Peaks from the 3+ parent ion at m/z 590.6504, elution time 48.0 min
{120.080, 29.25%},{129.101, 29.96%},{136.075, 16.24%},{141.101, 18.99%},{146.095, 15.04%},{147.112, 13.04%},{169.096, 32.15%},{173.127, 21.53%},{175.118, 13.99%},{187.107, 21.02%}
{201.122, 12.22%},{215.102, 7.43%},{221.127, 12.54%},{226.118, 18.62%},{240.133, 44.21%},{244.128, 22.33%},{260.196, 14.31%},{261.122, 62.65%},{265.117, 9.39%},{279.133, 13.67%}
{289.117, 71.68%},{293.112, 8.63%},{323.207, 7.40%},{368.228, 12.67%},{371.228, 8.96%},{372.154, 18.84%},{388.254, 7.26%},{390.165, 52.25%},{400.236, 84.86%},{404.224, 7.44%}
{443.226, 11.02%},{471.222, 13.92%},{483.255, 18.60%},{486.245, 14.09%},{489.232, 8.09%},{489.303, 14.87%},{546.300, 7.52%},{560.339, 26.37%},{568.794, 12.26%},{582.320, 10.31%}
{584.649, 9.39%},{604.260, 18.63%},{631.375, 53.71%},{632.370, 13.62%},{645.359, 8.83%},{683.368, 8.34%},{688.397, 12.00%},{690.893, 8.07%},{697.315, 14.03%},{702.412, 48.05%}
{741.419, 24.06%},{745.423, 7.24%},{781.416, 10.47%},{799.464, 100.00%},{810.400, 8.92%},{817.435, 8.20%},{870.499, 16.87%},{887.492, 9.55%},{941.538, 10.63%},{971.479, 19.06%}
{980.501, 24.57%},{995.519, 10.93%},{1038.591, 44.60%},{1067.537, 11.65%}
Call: (+26.02)-FDTVDKPAAPAAATQLK (highly likely, 90%)
Modifications: an acetaldehyde adduct on the N-terminus; Calculated monoisotopic mass: 1768.9359 Da; Mass error: -3.7 ppm; Intensity explained: 77%; Bond coverage: 15 of 16; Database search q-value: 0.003; From protein: S-layer protein (slp, Q6M088); Location: 325-341; Organism: Methanococcus maripaludis
Peak labels: imm F = 120.080, y1-H2O = 129.101, int(PA-CO) = 141.101, a1 = 146.095, y1 = 147.112, int(PA) = 169.096, int(TV-CO) = 173.127, int(VD-CO) = 187.107, int(TV) = 201.122, int(VD) = 215.102, int(PAA) = 240.133, int(DK) = 244.128, y2 = 260.196, a2 = 261.122, b2 = 289.117, int(KPAA) = 368.228, y3-NH3 = 371.228, b3-H2O = 372.154, y3 = 388.254, b3 = 390.165, y8++ = 400.236, b4-H2O = 471.222, b9++ = 486.245, b4 = 489.232, y4 = 489.303, y5 = 560.339, prec-H2O+++ = 584.649, b5 = 604.260, y6 = 631.375, y14++ = 690.893, y7 = 702.412, y15++ = 741.419, y8 = 799.464, y9 = 870.499, y10 = 941.538, b9 = 971.479, y11 = 1038.591

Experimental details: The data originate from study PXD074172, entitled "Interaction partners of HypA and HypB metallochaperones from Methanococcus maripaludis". The sample was obtained from Methanococcus maripaludis. The study identifies proteins that interact with the nickel metallochaperones HypA and HypB in the methanogen Methanococcus maripaludis. Strep-tagged HypA or HypB was overexpressed in M. maripaludis and affinity purified, and co-purifying proteins were identified by LC-MS/MS. The proteins underwent trypsin digestion. The spectra were recorded on Orbitrap Fusion Lumos.